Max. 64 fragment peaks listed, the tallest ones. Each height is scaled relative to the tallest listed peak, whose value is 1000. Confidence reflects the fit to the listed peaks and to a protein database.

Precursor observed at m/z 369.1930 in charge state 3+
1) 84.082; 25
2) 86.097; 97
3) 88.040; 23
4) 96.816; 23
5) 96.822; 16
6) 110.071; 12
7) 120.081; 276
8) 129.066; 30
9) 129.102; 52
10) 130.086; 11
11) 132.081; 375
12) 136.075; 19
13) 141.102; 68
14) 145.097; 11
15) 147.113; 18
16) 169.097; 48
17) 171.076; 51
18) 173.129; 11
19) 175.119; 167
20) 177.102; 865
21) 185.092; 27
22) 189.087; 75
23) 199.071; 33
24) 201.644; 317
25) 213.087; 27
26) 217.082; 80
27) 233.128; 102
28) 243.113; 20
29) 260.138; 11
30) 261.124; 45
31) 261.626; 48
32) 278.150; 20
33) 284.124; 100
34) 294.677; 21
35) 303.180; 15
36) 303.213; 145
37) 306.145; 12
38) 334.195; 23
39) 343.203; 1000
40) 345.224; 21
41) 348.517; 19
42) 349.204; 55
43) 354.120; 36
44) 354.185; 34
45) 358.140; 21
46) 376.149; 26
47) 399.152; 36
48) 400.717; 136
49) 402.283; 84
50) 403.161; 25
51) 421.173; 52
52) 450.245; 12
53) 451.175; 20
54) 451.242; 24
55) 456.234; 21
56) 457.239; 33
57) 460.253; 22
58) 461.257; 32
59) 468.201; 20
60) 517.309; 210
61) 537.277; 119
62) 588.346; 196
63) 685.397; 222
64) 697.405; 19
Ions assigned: 175.119: y1 +R | 303.213: y2 +K | 402.283: y3 +V | 201.644: y3++ | 517.309: y4 +D | 588.346: y5 +A | 294.677: y5++ | 685.397: y6 +P | 343.203: y6++ | 400.717: y7++ +D | 451.242: y8++ +T | 306.145: b2 +(cam)-FT | 421.173: b3 +D | 334.195: y6-H2O++ | 403.161: b3-H2O | 177.102: a1 | 278.150: a2 | 141.102: int PA-CO | 169.097: int PA | 185.092: int DP-CO | 189.087: int TD-CO | 199.071: int TD-H2O | 213.087: int DP | 217.082: int TD | 284.124: int DPA | 399.152: int DPAD | 84.082: K-NH3 immonium | 88.040: D immonium | 120.081: F immonium
Ranking:
1) (cam)-FTDPADVKR (prob. 90%)
Modified residues: carbamidomethylation on the N-terminus
Chemical formula: C48H76N14O16
Monoisotopic mass: 1104.5564 Da
Precursor mass error: +0.7 ppm
Backbone bonds with an ion: 8 of 8

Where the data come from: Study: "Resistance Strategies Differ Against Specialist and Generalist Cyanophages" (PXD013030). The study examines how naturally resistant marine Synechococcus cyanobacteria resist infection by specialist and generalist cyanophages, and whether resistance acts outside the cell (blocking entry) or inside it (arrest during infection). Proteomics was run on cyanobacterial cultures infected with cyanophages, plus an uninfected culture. Protease: trypsin. Acquisition details: instrument Q Exactive, fragmentation HCD.